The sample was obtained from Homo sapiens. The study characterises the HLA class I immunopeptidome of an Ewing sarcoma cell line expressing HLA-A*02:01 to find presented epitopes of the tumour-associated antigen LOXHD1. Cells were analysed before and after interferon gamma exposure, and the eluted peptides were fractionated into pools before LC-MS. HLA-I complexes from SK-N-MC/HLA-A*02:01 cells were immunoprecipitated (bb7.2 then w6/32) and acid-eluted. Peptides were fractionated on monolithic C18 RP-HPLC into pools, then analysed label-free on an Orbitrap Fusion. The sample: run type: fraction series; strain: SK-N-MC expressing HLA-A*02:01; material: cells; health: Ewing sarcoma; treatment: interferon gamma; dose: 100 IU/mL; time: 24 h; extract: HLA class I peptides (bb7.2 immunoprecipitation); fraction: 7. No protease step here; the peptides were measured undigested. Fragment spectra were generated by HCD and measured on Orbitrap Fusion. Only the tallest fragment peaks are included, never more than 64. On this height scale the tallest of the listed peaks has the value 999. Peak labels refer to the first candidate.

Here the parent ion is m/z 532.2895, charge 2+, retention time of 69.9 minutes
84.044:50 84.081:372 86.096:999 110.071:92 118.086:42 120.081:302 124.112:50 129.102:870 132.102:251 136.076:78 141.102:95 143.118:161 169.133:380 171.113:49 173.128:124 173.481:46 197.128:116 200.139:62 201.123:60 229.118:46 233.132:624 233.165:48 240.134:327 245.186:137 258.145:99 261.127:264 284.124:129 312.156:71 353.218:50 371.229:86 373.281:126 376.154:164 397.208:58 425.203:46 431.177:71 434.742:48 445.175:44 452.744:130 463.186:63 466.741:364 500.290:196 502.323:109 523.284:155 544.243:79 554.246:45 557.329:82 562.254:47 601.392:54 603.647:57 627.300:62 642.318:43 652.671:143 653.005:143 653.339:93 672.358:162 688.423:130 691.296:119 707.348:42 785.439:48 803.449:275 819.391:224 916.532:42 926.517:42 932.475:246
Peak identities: 132.102 [y1 +L], 245.186 [y2 +L], 373.281 [y3 +K], 502.323 [y4 +E], 601.392 [y5 +V], 688.423 [y6 +S], 803.449 [y7 +D], 916.532 [y8 +L], 261.127 [b2 +M[Oxidation]L], 376.154 [b3 +D], 463.186 [b4 +S], 562.254 [b5 +V], 691.296 [b6 +E], 819.391 [b7 +K], 932.475 [b8 +L], 466.741 [b8^2+], 785.439 [y7-H2O], 197.128 [b2-CH4SO], 312.156 [b3-CH4SO], 445.175 [b4-H2O], 544.243 [b5-H2O], 627.300 [b6-CH4SO], 233.132 [a2], 500.290 [parent-CH4SO^2+], 523.284 [parent-H2O^2+], 201.123 [int LD-CO], 229.118 [int LD], 240.134 [int EK-H2O], 258.145 [int EK], 353.218 [int EKL-H2O], 371.229 [int EKL], 431.177 [int DSVE], 84.044 [immonium E-H2O], 84.081 [immonium K-NH3], 86.096 [immonium L/I]
Proposed sequence: M[Oxidation]LDSVEKLL
Probability correct: 99%
Modifications: oxidation on M1; Theoretical neutral mass: 1062.5631 Da; Error: +1.3 ppm; Share of listed intensity explained: 63%; Cleavages seen: 8 of 8; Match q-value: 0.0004; Neutral mass: 1062.564 Da